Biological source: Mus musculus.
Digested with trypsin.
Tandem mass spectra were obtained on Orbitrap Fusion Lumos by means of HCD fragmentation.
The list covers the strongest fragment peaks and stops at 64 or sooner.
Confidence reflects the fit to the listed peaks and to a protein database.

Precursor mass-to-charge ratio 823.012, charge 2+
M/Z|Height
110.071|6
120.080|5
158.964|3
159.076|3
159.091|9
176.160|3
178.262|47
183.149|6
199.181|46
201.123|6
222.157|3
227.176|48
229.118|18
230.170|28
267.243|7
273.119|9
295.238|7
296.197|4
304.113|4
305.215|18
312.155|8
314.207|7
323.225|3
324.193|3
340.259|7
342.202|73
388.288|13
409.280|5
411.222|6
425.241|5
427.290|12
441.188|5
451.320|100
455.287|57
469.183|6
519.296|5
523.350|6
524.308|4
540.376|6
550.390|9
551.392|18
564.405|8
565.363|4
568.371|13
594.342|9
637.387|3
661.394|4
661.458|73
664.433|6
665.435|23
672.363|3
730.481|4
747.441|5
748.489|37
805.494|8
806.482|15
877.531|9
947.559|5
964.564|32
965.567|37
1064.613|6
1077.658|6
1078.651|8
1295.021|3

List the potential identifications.
IILDLISESPIK(tmtpro) (99%)

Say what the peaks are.
199.181 a2; 201.123 int. IS; 227.176 b2; 229.118 int. LD; 296.197 int. LIS-H2O; 304.113 int. SES; 305.215 whole tag; 314.207 int. LIS; 340.259 b3; 342.202 int. ILD; 427.290 a4; 451.320 y1; 455.287 b4; 540.376 a5; 564.405 y2; 568.371 b5; 661.458 y3; 730.481 y4-H2O; 748.489 y4; 877.531 y5; 964.564 y6; 965.567 y6+i; 1077.658 y7

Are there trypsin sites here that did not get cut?
Missed sites: 0.

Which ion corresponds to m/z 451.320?
m/z 451.320 is assigned as y1, that is, the last residue (K), charge 1+.

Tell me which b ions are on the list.
b2, b3, b4 and b5.

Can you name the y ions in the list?
y1, y2, y3, y4, y5, y6 and y7.